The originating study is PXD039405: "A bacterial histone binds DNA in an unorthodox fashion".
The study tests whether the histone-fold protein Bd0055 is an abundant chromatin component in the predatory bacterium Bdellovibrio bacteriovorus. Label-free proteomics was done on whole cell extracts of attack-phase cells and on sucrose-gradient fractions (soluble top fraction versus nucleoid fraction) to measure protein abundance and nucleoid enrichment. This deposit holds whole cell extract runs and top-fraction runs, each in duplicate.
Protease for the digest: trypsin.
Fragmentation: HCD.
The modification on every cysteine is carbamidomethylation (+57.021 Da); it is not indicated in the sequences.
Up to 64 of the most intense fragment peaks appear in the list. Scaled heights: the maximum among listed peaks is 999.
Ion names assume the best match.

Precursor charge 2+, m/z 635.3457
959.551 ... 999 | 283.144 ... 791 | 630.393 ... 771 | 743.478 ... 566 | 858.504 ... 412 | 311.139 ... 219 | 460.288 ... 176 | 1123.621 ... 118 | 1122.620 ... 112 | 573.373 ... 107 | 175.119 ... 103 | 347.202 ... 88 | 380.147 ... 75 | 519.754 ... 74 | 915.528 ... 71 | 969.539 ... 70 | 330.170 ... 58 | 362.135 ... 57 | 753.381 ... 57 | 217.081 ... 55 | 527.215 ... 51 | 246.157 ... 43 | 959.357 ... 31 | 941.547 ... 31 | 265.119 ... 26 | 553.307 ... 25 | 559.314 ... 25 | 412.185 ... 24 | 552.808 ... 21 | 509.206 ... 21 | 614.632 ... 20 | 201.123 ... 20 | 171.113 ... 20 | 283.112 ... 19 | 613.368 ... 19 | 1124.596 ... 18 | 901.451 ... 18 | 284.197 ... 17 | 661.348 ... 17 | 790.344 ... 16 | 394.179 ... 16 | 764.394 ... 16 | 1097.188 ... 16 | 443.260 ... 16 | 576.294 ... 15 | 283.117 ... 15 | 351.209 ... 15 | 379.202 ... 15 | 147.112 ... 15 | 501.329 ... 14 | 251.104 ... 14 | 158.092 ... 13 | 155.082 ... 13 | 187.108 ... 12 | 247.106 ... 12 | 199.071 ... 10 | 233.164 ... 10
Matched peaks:
mz,ion
158.092,y1-NH3
171.113,int. LG
175.119,y1
199.071,int. TD-H2O
217.081,int. TD
246.157,y2
247.106,int. YT-H2O
265.119,int. YT
283.144,a2
284.197,int. LGL
311.139,b2
347.202,y3
362.135,int. YTD-H2O
380.147,int. YTD
394.179,b3-H2O
412.185,b3
443.260,y4-NH3
460.288,y4
509.206,b4-H2O
527.215,b4
552.808,y10-H2O^2+
553.307,y10-H2O^2+ iso1
573.373,y5
613.368,y6-NH3
630.393,y6
743.478,y7
858.504,y8
941.547,y9-H2O
959.551,y9
1122.620,y10
1123.621,y10 iso1
Suggested sequence: FYTDLGLLTAR
Reliability: 99%
Next best: none close
Modifications: none
Formula: C59H92N14O17
Calculated mass: 1268.6765 Da
Precursor mass error: +0.3 ppm
Intensity explained: 88%
Protein: Polyphosphate kinase (ppk, A0A1Z3NAR5)
Position in protein: 491-501
Protein's organism: Bdellovibrio bacteriovorus
Measured neutral mass: 1268.677 Da
Order not shown by the fragments: none